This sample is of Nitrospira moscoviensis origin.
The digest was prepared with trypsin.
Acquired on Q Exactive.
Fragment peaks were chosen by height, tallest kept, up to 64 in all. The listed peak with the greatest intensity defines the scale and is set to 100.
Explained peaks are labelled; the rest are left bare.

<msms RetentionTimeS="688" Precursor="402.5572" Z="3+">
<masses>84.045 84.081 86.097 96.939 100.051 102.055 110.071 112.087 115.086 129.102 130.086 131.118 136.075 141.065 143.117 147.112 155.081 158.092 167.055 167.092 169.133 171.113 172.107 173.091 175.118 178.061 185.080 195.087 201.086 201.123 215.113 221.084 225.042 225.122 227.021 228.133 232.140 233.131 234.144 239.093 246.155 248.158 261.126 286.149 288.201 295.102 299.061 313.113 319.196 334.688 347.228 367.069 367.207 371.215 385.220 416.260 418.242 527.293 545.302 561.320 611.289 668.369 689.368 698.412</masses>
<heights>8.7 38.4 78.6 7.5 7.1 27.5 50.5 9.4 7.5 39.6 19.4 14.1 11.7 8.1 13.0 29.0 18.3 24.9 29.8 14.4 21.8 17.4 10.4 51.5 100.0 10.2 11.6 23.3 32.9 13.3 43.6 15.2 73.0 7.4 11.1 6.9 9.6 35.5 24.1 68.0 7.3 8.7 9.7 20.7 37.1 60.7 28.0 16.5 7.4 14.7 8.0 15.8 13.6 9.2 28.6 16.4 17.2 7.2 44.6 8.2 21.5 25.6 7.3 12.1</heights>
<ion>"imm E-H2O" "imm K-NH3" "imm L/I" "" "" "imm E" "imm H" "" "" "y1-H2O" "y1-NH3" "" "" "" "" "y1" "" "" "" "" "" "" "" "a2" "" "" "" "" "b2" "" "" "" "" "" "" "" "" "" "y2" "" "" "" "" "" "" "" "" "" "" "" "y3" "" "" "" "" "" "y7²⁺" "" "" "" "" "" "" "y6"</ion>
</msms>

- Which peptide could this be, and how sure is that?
  1. AEVAHHTILSK - 0.99

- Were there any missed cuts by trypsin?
  None present.